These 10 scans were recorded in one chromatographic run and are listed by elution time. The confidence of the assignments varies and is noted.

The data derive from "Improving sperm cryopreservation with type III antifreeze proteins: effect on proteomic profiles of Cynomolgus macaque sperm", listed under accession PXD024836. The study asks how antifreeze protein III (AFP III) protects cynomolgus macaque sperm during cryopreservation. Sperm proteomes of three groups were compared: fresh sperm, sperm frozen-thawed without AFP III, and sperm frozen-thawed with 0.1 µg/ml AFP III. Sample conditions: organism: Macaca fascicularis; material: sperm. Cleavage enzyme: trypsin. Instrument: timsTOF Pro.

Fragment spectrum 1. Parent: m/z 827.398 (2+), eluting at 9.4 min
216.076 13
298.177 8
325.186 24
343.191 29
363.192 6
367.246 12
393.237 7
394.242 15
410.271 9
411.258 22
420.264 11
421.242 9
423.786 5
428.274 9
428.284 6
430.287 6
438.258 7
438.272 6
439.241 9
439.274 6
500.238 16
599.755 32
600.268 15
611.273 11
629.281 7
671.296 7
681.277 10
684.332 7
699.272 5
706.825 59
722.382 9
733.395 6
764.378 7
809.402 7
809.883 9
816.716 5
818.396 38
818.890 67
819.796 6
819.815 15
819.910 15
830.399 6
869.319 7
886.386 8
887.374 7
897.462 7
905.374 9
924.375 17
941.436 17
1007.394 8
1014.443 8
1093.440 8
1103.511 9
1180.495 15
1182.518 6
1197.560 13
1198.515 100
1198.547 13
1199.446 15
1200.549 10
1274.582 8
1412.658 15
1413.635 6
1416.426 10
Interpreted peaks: 325.186 (b3-H2O), 343.191 (b3), 363.192 (y3), 438.272 (b4-H2O), 500.238 (y4), 599.755 (y10²⁺), 611.273 (y5-H2O), 629.281 (y5), 706.825 (y12²⁺), 818.396 (precursor-H2O²⁺), 818.890 (precursor-NH3²⁺), 886.386 (y7), 897.462 (b8), 1014.443 (y8), 1180.495 (y10-H2O), 1198.547 (y10), 1274.582 (b11-NH3), 1412.658 (y12)
Hits:
1. QITIPSQEQEHSQ[Deamidated]K	0.95
PTMs: deamidation on Q13 | Theoretical neutral mass: 1652.8006 Da | Bonds covered: 9 of 13

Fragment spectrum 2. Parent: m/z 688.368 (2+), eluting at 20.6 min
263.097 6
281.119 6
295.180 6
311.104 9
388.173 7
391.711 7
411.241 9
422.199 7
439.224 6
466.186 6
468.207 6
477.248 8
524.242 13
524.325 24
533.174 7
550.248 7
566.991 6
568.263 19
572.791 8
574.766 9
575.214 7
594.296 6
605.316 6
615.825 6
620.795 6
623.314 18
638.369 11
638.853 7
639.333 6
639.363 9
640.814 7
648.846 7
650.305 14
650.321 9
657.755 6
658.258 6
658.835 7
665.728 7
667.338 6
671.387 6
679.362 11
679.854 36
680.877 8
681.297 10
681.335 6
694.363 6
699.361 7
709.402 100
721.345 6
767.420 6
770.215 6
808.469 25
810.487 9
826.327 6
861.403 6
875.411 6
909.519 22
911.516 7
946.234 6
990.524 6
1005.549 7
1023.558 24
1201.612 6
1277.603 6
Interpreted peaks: 411.241 (y3), 524.325 (y4), 550.248 (b5-H2O), 568.263 (b5), 638.369 (y5), 650.305 (b6-NH3), 667.338 (b6), 679.362 (precursor-H2O²⁺), 679.854 (precursor-NH3²⁺), 709.402 (y6), 721.345 (b7-NH3), 808.469 (y7), 909.519 (y8), 1005.549 (y9-H2O), 1023.558 (y9), 1201.612 (b11)
Hits:
1. [Glu->pyro-Glu]-ELQNTVANLHVR	0.70
2. another sequence or form	0.30

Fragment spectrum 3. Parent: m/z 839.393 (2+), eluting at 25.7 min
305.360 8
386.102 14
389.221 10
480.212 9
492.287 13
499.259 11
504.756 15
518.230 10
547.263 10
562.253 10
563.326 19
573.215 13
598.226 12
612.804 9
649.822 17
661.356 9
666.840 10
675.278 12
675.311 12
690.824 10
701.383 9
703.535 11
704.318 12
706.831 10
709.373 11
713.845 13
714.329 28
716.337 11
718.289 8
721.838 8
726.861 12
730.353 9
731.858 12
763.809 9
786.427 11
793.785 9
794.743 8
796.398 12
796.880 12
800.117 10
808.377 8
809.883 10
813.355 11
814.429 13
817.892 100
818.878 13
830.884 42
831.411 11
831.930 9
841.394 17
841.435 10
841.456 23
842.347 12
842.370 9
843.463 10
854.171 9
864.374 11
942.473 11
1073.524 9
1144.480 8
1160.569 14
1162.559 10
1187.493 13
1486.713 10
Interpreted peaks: 492.287 (y4), 518.230 (b4), 563.326 (y5), 718.289 (b6-H2O), 814.429 (y7), 830.884 (precursor-NH3²⁺), 864.374 (b7), 942.473 (y8), 1073.524 (y9), 1160.569 (y10)
Hits:
1. NM[Oxidation]QKSMQNHAAVFR	0.85
2. another sequence or form	0.15
PTMs: oxidation on M2 | Theoretical neutral mass: 1676.7875 Da | Bonds covered: 6 of 13

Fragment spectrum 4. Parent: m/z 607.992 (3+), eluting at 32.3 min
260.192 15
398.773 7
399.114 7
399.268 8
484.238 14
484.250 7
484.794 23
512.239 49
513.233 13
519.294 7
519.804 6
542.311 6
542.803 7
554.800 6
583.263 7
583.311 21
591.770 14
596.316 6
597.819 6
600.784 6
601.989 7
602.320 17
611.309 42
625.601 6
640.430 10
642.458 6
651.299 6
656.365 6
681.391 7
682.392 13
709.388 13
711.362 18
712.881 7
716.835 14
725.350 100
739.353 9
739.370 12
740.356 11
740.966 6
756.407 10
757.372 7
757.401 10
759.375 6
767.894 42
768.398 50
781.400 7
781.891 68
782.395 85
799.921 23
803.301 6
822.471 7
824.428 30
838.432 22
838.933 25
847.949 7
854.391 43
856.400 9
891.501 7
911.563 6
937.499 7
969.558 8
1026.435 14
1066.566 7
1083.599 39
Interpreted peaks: 260.192 (y2), 398.773 (y7²⁺), 484.794 (y9²⁺), 512.239 (b5), 542.311 (y10²⁺), 583.263 (b11-NH3²⁺), 583.311 (a6), 591.770 (b11²⁺), 597.819 (y11-NH3²⁺), 601.989 (precursor-H2O³⁺), 602.320 (precursor-NH3³⁺), 611.309 (b6), 640.430 (y6), 712.881 (y13²⁺), 716.835 (b14-NH3²⁺), 725.350 (b14²⁺), 739.370 (b7), 756.407 (y14²⁺), 781.891 (b15²⁺), 782.395 (y15-NH3²⁺), 838.432 (b16²⁺), 838.933 (y16-NH3²⁺), 854.391 (b8), 911.563 (y8), 1026.435 (b10), 1066.566 (y10-NH3), 1083.599 (y10)
Hits:
1. QLS[Dehydrated]SNVQDGDRPLGILK	0.40
2. another sequence or form	0.60

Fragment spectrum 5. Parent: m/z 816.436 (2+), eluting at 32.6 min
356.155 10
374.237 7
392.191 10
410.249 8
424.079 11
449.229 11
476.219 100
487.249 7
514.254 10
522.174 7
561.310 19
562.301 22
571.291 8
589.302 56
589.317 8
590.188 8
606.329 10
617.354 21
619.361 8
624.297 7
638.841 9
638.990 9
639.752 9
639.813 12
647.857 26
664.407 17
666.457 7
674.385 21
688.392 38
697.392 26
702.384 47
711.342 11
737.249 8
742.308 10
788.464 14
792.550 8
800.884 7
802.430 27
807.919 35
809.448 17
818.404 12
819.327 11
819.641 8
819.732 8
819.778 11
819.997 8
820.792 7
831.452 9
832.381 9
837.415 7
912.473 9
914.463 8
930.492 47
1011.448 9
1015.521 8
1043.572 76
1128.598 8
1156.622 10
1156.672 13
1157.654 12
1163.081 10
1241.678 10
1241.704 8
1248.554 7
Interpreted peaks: 476.219 (b4), 487.249 (y4-NH3), 561.310 (a5), 571.291 (b5-H2O), 589.302 (b5), 617.354 (y5), 638.841 (y11-NH3²⁺), 688.392 (y6), 702.384 (b6), 802.430 (y7), 807.919 (precursor-NH3²⁺), 912.473 (y8-H2O), 930.492 (y8), 1015.521 (b9), 1043.572 (y9), 1128.598 (b10), 1156.672 (y10), 1241.678 (b11)
Hits:
1. [Glu->pyro-Glu]-EQVHLIQNAIIESR	0.65
2. another sequence or form	0.35

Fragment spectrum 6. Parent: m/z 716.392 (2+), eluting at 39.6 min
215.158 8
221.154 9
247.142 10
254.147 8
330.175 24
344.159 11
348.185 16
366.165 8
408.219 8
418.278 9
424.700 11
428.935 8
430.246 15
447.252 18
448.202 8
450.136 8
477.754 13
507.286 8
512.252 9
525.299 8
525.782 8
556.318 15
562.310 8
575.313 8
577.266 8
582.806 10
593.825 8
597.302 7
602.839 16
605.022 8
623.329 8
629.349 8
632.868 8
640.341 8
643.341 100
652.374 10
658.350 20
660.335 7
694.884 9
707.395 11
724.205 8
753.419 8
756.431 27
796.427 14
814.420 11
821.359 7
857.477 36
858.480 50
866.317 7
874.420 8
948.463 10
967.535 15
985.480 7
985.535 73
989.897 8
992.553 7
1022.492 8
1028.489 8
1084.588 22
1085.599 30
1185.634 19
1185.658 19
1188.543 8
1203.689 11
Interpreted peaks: 247.142 (b2), 330.175 (b3-H2O), 348.185 (b3), 447.252 (b4), 556.318 (y6), 575.313 (b5), 643.341 (y7), 658.350 (b6-H2O), 707.395 (precursor-H2O²⁺), 756.431 (y8), 857.477 (y9), 858.480 (b8-H2O), 967.535 (y10-H2O), 985.535 (y10), 1084.588 (y11), 1185.658 (y12)
Hits:
1. FVTVQTISGT[Dehydrated]GALR	0.80
2. another sequence or form	0.20

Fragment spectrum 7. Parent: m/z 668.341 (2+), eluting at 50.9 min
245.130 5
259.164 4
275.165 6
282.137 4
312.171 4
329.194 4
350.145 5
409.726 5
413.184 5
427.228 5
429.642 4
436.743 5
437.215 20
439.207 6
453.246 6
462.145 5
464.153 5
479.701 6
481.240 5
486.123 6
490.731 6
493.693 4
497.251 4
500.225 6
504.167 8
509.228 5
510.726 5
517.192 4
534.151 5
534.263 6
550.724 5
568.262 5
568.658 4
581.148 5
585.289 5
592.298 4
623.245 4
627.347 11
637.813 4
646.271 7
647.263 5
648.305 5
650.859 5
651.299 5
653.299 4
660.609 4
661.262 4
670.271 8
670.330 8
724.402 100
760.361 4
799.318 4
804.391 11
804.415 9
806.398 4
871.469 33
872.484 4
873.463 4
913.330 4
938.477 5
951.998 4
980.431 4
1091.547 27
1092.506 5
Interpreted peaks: 245.130 (b2), 312.171 (y2), 427.228 (y7-H2O²⁺), 481.240 (int LGYF), 627.347 (y5), 724.402 (y6), 871.469 (y7), 1091.547 (y9)
Hits:
1. MLGYFPTTIHR	0.75
2. another sequence or form	0.25

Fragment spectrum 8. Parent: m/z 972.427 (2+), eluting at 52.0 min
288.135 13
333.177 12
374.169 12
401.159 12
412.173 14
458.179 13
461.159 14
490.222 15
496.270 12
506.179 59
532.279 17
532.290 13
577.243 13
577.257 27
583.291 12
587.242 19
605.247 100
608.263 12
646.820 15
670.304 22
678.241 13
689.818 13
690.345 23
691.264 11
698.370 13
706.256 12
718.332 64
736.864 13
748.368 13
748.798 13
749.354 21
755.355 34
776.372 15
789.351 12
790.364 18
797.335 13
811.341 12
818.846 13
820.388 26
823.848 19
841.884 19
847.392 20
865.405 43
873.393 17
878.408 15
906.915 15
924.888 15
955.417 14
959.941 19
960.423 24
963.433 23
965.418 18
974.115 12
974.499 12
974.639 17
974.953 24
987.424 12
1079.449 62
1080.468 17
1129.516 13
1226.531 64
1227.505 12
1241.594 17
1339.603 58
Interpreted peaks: 506.179 (b5), 532.290 (y4), 577.257 (a6), 587.242 (b6-H2O), 605.247 (b6), 670.304 (y11²⁺), 718.332 (b7), 748.368 (y6), 755.355 (y13²⁺), 847.392 (b8-H2O), 865.405 (b8), 963.433 (precursor-H2O²⁺), 1079.449 (y9), 1226.531 (y10), 1339.603 (y11)
Hits:
1. FDGDAVLFSDESEHFTK	0.90
PTMs: none | Theoretical neutral mass: 1942.8585 Da | Bonds covered: 7 of 16

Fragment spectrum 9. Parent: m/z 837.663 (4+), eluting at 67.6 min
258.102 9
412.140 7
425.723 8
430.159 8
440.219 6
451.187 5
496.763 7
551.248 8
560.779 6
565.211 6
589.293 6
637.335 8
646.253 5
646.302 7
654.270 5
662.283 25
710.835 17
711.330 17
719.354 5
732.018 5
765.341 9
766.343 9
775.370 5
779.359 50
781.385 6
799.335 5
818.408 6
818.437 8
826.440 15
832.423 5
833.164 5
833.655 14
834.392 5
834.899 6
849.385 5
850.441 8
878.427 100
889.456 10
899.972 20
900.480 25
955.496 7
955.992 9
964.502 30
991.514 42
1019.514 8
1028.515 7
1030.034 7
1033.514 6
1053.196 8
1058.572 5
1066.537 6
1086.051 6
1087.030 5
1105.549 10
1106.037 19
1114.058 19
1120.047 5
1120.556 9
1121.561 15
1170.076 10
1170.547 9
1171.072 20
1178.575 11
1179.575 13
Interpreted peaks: 560.779 (y9²⁺), 779.359 (y6), 833.164 (precursor-NH3⁴⁺), 878.427 (y7), 955.992 (y16-H2O²⁺), 991.514 (y8), 1120.556 (y9), 1121.561 (y9 iso1)
Hits:
1. QDSLSSQNQFGILPLSWDIPELVNM[Oxidation]GQWK as its M+1 isotope	0.55
2. another sequence or form	0.45

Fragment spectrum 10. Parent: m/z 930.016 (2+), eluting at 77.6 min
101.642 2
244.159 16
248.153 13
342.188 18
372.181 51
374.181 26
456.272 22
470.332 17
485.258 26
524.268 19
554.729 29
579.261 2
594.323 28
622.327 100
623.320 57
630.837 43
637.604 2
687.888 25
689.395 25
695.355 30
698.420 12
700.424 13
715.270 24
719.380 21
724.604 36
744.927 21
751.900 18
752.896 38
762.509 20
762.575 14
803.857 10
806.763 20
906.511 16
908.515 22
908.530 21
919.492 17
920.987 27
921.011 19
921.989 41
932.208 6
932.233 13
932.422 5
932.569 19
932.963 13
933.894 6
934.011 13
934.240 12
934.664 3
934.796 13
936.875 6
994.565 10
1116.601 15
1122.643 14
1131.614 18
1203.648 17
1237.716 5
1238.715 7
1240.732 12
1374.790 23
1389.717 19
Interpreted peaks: 244.159 (y2), 372.181 (b4), 470.332 (y4), 622.327 (b6), 687.888 (y12²⁺), 695.355 (b13²⁺), 698.420 (y6), 719.380 (b7), 751.900 (b14²⁺), 919.492 (b9), 921.011 (precursor-H2O²⁺), 1122.643 (y10-H2O), 1237.716 (y11), 1238.715 (y11 iso1), 1374.790 (y12), 1389.717 (b13)
Hits:
1. [Carbamyl]-SVAAIHPSLEIPMLIPK	0.85
2. another sequence or form	0.15
PTMs: carbamylation on the N-terminus | Theoretical neutral mass: 1858.0386 Da | Bonds covered: 9 of 16